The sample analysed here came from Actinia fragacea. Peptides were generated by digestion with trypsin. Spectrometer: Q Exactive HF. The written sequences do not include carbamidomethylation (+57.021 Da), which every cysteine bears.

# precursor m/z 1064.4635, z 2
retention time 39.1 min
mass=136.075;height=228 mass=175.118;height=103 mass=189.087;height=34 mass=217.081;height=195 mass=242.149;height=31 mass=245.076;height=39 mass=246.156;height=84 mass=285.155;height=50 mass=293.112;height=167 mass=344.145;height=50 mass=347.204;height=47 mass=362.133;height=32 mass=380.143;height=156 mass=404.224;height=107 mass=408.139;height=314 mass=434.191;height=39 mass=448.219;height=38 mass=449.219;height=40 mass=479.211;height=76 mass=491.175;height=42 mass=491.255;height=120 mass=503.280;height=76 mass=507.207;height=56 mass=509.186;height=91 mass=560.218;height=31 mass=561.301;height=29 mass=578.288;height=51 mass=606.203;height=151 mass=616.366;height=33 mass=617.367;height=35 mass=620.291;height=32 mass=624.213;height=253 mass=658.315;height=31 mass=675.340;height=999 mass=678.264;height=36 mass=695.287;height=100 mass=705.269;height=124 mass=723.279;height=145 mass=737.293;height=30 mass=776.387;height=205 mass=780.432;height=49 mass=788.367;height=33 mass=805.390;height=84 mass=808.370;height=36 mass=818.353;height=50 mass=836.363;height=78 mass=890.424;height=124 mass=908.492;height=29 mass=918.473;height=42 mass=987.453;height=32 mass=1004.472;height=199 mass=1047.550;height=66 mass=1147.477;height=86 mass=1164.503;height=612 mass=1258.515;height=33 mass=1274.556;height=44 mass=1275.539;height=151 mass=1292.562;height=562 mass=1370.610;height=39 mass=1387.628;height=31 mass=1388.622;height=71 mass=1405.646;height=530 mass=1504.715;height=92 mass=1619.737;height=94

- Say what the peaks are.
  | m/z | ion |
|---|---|
| 175.118 | y1 +R |
| 246.156 | y2 +A |
| 347.204 | y3 +T |
| 404.224 | y4 +G |
| 491.255 | y5 +S |
| 578.288 | y6 +S |
| 675.340 | y7 +P |
| 776.387 | y8 +T |
| 890.424 | y9 +N |
| 1004.472 | y10 +N |
| 1164.503 | y11 +C |
| 1292.562 | y12 +Q |
| 1405.646 | y13 +L |
| 1504.715 | y14 +V |
| 1619.737 | y15 +D |
| 217.081 | b2 +SE |
| 380.143 | b3 +Y |
| 509.186 | b4 +E |
| 624.213 | b5 +D |
| 723.279 | b6 +V |
| 836.363 | b7 +L |
| 658.315 | y7-NH3 |
| 987.453 | y10-NH3 |
| 1147.477 | y11-NH3 |
| 1274.556 | y12-H2O |
| 1275.539 | y12-NH3 |
| 1387.628 | y13-H2O |
| 1388.622 | y13-NH3 |
| 362.133 | b3-H2O |
| 491.175 | b4-H2O |
| 606.203 | b5-H2O |
| 705.269 | b6-H2O |
| 818.353 | b7-H2O |
| 189.087 | a2 |
| 695.287 | a6 |
| 808.370 | a7 |
| 242.149 | internal-LQ |
| 245.076 | internal-ED |
| 293.112 | internal-EY |
| 344.145 | internal-EDV |
| 408.139 | internal-YED |
| 507.207 | internal-YEDV |
| 136.075 | imm(Y) |

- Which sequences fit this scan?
  SEYEDVLQCNNTPSSGTAR (0.99)

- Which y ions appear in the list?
  y1, y2, y3, y4, y5, y6, y7, y8, y9, y10, y11, y12, y13, y14 and y15.

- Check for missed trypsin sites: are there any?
  None were missed.